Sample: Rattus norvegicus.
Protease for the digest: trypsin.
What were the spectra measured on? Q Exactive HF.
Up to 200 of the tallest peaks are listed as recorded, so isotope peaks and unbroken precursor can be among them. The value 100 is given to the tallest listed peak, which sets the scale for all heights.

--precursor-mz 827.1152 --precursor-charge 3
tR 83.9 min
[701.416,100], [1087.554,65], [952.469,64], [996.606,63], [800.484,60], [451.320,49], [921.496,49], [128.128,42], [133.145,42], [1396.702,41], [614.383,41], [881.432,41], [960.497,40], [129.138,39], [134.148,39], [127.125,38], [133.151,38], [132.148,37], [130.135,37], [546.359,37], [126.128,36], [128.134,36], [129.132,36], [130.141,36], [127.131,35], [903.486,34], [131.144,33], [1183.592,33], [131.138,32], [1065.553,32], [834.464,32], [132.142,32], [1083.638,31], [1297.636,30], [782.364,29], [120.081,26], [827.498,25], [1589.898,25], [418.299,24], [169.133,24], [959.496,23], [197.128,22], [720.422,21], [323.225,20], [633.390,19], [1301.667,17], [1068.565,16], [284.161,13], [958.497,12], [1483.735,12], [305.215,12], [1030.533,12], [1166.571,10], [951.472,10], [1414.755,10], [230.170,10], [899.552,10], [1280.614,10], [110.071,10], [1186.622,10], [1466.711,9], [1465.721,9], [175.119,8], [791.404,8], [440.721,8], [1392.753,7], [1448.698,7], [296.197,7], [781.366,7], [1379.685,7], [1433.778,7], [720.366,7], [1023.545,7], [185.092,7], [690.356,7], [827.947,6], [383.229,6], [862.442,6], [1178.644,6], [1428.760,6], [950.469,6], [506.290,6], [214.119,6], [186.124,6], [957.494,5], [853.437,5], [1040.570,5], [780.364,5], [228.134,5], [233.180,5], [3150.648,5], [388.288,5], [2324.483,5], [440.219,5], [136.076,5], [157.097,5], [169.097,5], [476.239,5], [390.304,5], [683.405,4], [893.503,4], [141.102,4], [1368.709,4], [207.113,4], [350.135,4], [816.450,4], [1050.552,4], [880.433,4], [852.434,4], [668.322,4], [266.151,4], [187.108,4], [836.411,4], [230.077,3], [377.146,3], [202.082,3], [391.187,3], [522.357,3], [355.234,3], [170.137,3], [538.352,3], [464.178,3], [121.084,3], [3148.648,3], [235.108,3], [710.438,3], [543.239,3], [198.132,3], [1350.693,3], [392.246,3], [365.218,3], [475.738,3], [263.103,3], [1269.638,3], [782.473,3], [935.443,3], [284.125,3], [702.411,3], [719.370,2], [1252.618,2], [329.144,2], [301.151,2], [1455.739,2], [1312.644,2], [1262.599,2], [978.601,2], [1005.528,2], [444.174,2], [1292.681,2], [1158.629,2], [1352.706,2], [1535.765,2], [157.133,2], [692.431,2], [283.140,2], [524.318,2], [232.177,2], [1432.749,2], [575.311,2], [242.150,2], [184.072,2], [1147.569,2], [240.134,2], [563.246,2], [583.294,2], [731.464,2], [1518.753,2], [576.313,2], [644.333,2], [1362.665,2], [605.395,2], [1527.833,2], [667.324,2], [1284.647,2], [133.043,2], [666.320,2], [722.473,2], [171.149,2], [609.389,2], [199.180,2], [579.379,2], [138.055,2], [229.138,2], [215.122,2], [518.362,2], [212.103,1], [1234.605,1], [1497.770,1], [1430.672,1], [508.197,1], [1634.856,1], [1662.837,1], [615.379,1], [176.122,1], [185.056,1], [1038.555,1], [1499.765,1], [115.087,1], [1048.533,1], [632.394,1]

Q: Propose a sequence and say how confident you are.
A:
- [TMTpro]-IQSSNSFDNVSPVVSYK[TMTpro] (confidence 99%)

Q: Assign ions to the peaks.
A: 120.081 imm F; 121.084 imm F M+1; 126.128 reporter ion; 127.125 reporter ion; 127.131 reporter ion; 128.128 reporter ion; 128.134 reporter ion; 129.132 reporter ion; 129.138 reporter ion; 130.135 reporter ion; 130.141 reporter ion; 131.138 reporter ion; 131.144 reporter ion; 132.142 reporter ion; 132.148 reporter ion; 133.145 reporter ion; 133.151 reporter ion; 134.148 reporter ion; 136.076 imm Y; 157.097 internal-SP-CO; 169.097 internal-VS-H2O; 169.133 internal-PV-CO; 170.137 internal-PV-CO M+1; 184.072 internal-SN-H2O; 185.092 internal-SP; 186.124 internal-NV-CO; 187.108 internal-VS; 197.128 internal-PV; 198.132 internal-PV M+1; 202.082 internal-SN; 207.113 internal-SF-CO; 214.119 internal-NV; 215.122 internal-NV M+1; 230.077 internal-DN; 235.108 internal-SF; 263.103 internal-FD; 266.151 internal-VSP-H2O; 283.140 internal-NVS-H2O; 284.161 internal-VSP; 296.197 internal-PVV; 301.151 internal-NVS; 305.215 cleaved tag; 329.144 internal-DNV; 350.135 internal-SFD; 377.146 internal-FDN; 383.229 internal-VSPV; 390.304 a1; 418.299 b1; 451.320 y1; 464.178 internal-NSFD; 518.362 a2; 546.359 b2; 605.395 a3; 614.383 y2; 615.379 b3-H2O; 633.390 b3; 683.405 y3-H2O; 692.431 a4; 701.416 y3; 720.422 b4; 782.473 y4-H2O; 800.484 y4; 816.450 b5-H2O; 834.464 b5; 893.503 a6; 899.552 y5; 903.486 b6-H2O; 921.496 b6; 958.497 y15-H2O++; 978.601 y6-H2O; 996.606 y6; 1040.570 a7; 1050.552 b7-H2O; 1068.565 b7; 1083.638 y7; 1166.571 b8-NH3; 1183.592 b8; 1269.638 a9; 1280.614 b9-NH3; 1297.636 b9; 1368.709 a10; 1379.685 b10-NH3; 1396.702 b10; 1455.739 a11; 1465.721 b11-H2O; 1466.711 b11-NH3; 1483.735 b11; 1662.837 b13-NH3